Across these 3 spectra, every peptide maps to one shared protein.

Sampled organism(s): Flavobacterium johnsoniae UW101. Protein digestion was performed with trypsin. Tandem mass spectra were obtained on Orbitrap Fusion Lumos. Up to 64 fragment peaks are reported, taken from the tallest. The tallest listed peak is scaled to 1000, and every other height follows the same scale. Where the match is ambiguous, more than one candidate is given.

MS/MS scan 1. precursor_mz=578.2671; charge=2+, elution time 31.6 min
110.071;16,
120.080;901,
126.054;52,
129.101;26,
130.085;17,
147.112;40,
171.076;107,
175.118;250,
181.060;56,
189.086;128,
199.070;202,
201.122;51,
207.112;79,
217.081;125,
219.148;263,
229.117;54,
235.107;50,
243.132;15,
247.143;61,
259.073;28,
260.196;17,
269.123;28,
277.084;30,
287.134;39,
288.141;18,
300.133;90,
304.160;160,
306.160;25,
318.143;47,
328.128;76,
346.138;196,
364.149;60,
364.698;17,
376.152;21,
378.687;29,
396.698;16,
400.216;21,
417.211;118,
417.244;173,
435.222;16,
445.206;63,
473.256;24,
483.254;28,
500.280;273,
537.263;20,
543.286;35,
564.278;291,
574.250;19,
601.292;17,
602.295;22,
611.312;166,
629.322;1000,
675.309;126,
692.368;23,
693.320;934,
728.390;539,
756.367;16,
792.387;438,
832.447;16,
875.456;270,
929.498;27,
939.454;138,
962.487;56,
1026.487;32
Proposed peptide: ESFVEM(ox)IER
Chance of being right: 99%
Alternative assignments: -
Fragment assignments: 629.322 y5-CH4SO, 693.320 y5, 120.080 Imm-F, 728.390 y6-CH4SO, 792.387 y6, 564.278 y4, 500.280 y4-CH4SO, 875.456 y7-CH4SO, 219.148 int. FV-CO, 175.118 y1, 199.070 b2-H2O, 346.138 b3-H2O, 417.244 y3, 304.160 y2, 939.454 y7, 189.086 a2, 675.309 y5-H2O, 217.081 b2, 207.112 int. SF-CO, 445.206 b4-H2O, 247.143 int. FV, 364.149 b3, 962.487 y8-CH4SO, 229.117 int. VE, 201.122 int. VE-CO, 235.107 int. SF, 287.134 y2-NH3, 1026.487 y8, 277.084 int. EM(ox), 259.073 int. EM(ox)-H2O, 376.152 int. VEM(ox), 400.216 y3-NH3, 574.250 b5-H2O, 364.698 y6-CH4SO^2, 396.698 y6^2, 243.132 int. IE

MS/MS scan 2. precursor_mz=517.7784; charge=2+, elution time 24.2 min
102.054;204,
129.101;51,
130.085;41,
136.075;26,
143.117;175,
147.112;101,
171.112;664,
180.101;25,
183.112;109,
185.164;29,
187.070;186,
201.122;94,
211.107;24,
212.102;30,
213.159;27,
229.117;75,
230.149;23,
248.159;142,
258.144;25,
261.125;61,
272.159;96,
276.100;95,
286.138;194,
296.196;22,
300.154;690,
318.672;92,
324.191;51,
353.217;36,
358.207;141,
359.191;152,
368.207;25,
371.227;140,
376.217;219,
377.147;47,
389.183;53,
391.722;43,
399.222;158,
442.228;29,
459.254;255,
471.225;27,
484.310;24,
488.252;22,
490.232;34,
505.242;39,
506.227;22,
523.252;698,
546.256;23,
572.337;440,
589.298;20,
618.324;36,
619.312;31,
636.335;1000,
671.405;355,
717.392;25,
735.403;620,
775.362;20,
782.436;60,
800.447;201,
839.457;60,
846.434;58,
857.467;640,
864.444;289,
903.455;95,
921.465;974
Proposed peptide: LGEVIM(ox)QTK
Chance of being right: 99%
Alternative assignments: -
Fragment assignments: 636.335 y5, 921.465 y8, 523.252 y4, 300.154 b3, 171.112 b2, 857.467 y8-CH4SO, 735.403 y6, 572.337 y5-CH4SO, 671.405 y6-CH4SO, 864.444 y7, 459.254 y4-CH4SO, 376.217 y3, 102.054 Imm-E, 800.447 y7-CH4SO, 286.138 int. GEV, 187.070 int. GE, 143.117 a2, 399.222 b4, 359.191 y3-NH3, 248.159 y2, 358.207 y3-H2O, 371.227 a4, 147.112 y1, 272.159 a3, 276.100 int. M(ox)Q, 903.455 y8-H2O, 201.122 int. EV-CO, 318.672 y5^2, 229.117 int. EV, 261.125 int. IM(ox), 846.434 y7-H2O, 389.183 int. IM(ox)Q, 129.101 y1-H2O, 377.147 int. M(ox)QT, 130.085 y1-NH3, 505.242 y4-H2O, 618.324 y5-H2O, 490.232 int. IM(ox)QT, 619.312 y5-NH3, 185.164 int. VI-CO, 213.159 int. VI, 717.392 y6-H2O, 368.207 y6^2, 211.107 int. EV-H2O, 230.149 y2-H2O, 488.252 int. VIM(ox)Q, 506.227 y4-NH3

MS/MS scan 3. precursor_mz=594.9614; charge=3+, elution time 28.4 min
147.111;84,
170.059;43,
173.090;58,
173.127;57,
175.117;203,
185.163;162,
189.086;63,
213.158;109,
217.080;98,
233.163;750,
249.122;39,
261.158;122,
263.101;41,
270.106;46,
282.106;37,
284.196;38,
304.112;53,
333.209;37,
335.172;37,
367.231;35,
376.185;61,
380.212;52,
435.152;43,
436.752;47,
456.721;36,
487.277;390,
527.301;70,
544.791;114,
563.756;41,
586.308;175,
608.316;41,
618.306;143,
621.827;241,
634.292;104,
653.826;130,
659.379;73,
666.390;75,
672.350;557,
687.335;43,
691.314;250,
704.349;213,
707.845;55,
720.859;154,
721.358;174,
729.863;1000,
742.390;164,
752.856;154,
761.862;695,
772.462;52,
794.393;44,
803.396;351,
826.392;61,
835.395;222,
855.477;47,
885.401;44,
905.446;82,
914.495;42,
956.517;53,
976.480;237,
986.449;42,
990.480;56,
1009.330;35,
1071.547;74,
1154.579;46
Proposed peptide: LFDTAM(ox)DTISQGGVRR
Chance of being right: 99%
Alternative assignments: -
Fragment assignments: 729.863 y14-CH4SO^2, 233.163 a2, 761.862 y14^2, 672.350 y13-CH4SO^2, 487.277 y9^2, 803.396 y15-CH4SO^2, 621.827 y12-CH4SO^2, 835.395 y15^2, 704.349 y13^2, 175.117 y1, 586.308 y11-CH4SO^2, 742.390 y7-NH3, 752.856 y14-H2O^2, 618.306 y11^2, 653.826 y12^2, 261.158 b2, 544.791 y10^2, 217.080 int. DT, 1071.547 y10-NH3, 527.301 y5-NH3, 189.086 int. DT-CO, 826.392 y15-H2O^2, 376.185 b3, 173.090 int. TA, 956.517 y9-NH3, 380.212 y7^2, 436.752 y8^2, 855.477 y8-NH3, 435.152 int. DTAM(ox), 263.101 int. FD

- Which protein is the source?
  Ribonucleoside-diphosphate reductase, alpha chain (Fjoh_4065, A5FCJ4).

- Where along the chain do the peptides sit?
  ESFVEMIER (65-73), LGEVIMQTK (112-120), LFDTAMDTISQGGVRR (154-169).

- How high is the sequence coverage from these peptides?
  Covered residues: 34/565 (6%).